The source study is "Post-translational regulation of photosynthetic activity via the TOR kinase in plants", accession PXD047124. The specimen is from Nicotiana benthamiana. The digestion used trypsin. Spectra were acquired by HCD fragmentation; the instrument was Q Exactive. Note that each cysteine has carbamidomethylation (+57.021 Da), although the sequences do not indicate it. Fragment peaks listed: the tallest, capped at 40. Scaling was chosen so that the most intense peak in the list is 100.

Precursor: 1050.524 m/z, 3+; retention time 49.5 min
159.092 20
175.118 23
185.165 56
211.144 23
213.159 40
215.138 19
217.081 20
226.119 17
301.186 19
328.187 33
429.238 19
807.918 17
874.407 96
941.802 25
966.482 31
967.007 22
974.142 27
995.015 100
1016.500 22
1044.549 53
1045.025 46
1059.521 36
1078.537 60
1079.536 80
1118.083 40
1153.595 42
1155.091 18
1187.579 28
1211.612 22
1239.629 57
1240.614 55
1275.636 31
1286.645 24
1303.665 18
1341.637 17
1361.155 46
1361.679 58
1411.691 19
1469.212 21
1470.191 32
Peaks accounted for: y1 +R (175.118), y7 (874.407), y9 +GK (1059.521), y10 +Q (1187.579), y11 +V (1286.645), y14++ +SQL (807.918), y18++ (995.015), y19++ +V (1044.549), y20++ +F (1118.083), y21++ +A (1153.595), y23++ +GD (1239.629), y25++ +GA (1303.665), y26++ +N(deam) (1361.155), y27++ +T (1411.691), y28++ +D (1469.212), b2 +LV (213.159), b3 +D (328.187), b4 +T (429.238), a2 (185.165), internal DT (217.081)
Sequence: LVDTN(deam)GAGDAFVGGFLSQLVQGKPVEDCVR [0.90]
PTMs: deamidation on N5; Molecular formula: C137H217N37O46S; Monoisotopic mass: 3148.5499 Da; Matched intensity: 55%; Cleavages seen: 15 of 29; Neutral mass: 3148.550 Da; Order not fixed by the main ion series: L1-V2, G6-A7, G8-D9, G13-L16, S17-L19, G22-K23, P24-V29